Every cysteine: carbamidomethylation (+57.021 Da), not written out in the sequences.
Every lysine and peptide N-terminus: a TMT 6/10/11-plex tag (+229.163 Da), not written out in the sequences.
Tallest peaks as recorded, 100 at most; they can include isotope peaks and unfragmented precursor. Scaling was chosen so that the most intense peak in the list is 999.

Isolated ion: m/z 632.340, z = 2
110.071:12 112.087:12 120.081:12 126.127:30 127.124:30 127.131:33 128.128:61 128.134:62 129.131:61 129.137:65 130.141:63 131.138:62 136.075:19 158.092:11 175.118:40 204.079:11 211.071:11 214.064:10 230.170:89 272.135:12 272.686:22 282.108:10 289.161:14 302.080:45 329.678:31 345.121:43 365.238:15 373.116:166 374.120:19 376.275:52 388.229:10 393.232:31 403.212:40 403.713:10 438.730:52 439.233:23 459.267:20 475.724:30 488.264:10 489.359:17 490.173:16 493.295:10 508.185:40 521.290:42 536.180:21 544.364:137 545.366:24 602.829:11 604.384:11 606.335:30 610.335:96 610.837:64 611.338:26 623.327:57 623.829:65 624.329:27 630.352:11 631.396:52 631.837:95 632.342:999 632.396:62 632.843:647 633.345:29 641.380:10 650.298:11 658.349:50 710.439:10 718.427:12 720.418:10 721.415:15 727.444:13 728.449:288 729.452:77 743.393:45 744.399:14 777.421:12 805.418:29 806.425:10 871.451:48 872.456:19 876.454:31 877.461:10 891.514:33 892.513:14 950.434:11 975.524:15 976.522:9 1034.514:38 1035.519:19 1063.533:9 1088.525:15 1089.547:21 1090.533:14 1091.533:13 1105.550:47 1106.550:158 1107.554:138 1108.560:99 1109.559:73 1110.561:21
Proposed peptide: YQHFAVGGR
Conf.: almost certain, 99%
Modifications: only the fixed ones
Molecular formula: C55[13C]4H87N16[15N]O14
Monoisotopic mass: 1262.6723 Da
Matched intensity: 57%
Species: Chaetomium thermophilum
Stretches of unproven order: none
Ion assignments: {"632.342": "precursor^2", "632.843": "precursor^2 13C", "230.170": "intact tag", "129.137": "tag reporter", "623.829": "precursor-NH3^2", "130.141": "tag reporter", "131.138": "tag reporter", "128.134": "tag reporter", "128.128": "tag reporter", "129.131": "tag reporter", "438.730": "b5^2", "658.349": "b3", "871.451": "y8", "743.393": "y7", "521.290": "b2", "403.212": "b4^2", "175.118": "y1", "127.131": "tag reporter", "876.454": "b5", "393.232": "b1", "127.124": "tag reporter", "606.335": "y6", "126.127": "tag reporter", "805.418": "b4", "633.345": "precursor^2 13C2", "624.329": "precursor-NH3^2 13C", "439.233": "b5^2 13C", "459.267": "y5", "872.456": "y8 13C", "136.075": "Imm-Y", "365.238": "a1", "975.524": "b6", "289.161": "y3", "744.399": "y7 13C", "110.071": "Imm-H", "272.135": "y3-NH3", "120.081": "Imm-F", "777.421": "a4", "112.087": "Imm-R-NH3", "158.092": "y1-NH3", "630.352": "a3", "493.295": "a2", "877.461": "b5 13C", "403.713": "b4^2 13C", "806.425": "b4 13C", "388.229": "y4", "488.264": "b6^2", "976.522": "b6 13C"}

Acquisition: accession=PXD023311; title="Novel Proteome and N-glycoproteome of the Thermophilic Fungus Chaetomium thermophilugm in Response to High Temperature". The sample was taken from Thermochaetoides thermophila. Conditions of this sample: strain: CGMCC 3.17990; material: mycelium; medium: CCM medium; time: 3 days growth; temperature: 30, 50 and 55 °C mixed in one TMT set; fraction: 6. Digestion of the proteins employed trypsin. Mass spectrometer: Q Exactive Plus. Fragmentation method: HCD.